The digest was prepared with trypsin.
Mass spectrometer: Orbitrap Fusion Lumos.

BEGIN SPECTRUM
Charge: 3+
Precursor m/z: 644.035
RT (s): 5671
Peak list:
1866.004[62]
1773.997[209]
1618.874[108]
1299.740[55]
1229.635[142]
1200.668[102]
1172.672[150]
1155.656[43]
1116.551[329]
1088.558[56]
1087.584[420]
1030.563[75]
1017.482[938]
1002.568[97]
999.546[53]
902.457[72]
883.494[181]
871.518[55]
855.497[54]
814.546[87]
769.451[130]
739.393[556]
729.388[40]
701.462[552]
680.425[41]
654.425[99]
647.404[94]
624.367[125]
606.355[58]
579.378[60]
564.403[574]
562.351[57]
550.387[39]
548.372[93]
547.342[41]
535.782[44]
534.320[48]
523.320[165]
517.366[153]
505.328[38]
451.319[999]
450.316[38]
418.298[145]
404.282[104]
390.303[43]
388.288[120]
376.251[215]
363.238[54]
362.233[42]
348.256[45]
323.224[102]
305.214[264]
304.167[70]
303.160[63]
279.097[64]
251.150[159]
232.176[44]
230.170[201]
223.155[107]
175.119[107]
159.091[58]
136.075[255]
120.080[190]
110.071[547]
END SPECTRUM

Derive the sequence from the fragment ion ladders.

The precursor's neutral mass is 1929.083 Da, given m/z 644.035 and charge 3+.

y fragments, read from the C-terminus, starting with one water and one proton (19.018):
y1 451.319: +432.301 = K(+304.21)
y2 564.403: +113.084 = L/I
y3 701.462: +137.059 = H
y4 814.546: +113.084 = L/I
From the final y ion to the whole peptide (MH+): 1115.54 = a stretch that the mass alone does not identify

b ladder, starting at 1.007 for a proton, read from the N-terminus:
b1 376.251: +375.244 = A with the terminal +304.21
b2 523.320: +147.069 = F
b3 624.367: +101.047 = T
b4 739.393: +115.026 = D
b5 902.457: +163.064 = Y
b6 1017.482: +115.025 = D
b7 1116.551: +99.069 = V
b8 1229.635: +113.084 = L/I
Going from the last b ion to the whole peptide (MH+ minus water): 682.44 = a stretch that the mass alone does not identify

Spectrum assigned to [TMTpro]-AFTDYDVIHLK[TMTpro] (calc. 1929.086 Da). Note that the steps do not separate L from I.

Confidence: 0.99
Interpreted peaks: 451.319 y1 | 1017.482 b6 | 564.403 y2 | 739.393 b4 | 701.462 y3 | 110.071 immonium H | 1116.551 b7 | 305.214 tag ion | 136.075 immonium Y | 376.251 b1 | 120.080 immonium F | 523.320 b2 | 251.150 IH internal | 1229.635 b8 | 624.367 b3 | 223.155 IH-28 internal | 814.546 y4 | 902.457 b5 | 279.097 DY internal | 606.355 b3-18 | 1088.558 a7 | 348.256 a1